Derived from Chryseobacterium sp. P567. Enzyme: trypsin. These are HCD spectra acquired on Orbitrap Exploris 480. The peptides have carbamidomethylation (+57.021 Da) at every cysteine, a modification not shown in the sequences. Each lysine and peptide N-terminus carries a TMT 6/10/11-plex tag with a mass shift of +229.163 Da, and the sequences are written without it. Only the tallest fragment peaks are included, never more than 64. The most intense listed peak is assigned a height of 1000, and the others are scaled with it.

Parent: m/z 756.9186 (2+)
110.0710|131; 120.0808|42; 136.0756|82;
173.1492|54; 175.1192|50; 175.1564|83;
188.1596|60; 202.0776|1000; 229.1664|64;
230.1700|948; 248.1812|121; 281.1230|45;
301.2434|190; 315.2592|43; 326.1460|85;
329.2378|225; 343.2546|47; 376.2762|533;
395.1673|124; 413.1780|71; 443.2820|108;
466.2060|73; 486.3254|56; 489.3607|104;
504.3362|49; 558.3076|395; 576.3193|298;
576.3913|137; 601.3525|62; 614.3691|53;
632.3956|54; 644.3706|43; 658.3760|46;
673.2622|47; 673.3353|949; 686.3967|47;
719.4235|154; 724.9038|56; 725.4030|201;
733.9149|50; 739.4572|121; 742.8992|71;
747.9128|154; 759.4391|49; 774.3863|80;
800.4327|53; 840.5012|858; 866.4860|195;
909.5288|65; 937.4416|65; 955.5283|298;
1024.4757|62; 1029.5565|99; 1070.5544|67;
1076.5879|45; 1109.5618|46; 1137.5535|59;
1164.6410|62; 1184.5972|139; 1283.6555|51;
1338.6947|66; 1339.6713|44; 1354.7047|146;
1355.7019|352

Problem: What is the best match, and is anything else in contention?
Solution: VNDN(deam)TYSLK
Chance of being right: 0.99

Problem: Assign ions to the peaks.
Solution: 673.3353 -> b4; 230.1700 -> intact tag; 840.5012 -> y5; 376.2762 -> y1; 558.3076 -> b3; 955.5283 -> y6; 329.2378 -> b1; 301.2434 -> a1; 747.9128 -> parent-18^2; 1184.5972 -> y8; 576.3913 -> y3; 739.4572 -> y4; 443.2820 -> b2; 489.3607 -> y2; 136.0756 -> immonium Y; 774.3863 -> b5; 1070.5544 -> y7; 937.4416 -> b6; 1024.4757 -> b7; 1137.5535 -> b8; 1109.5618 -> a8

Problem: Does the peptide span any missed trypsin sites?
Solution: No.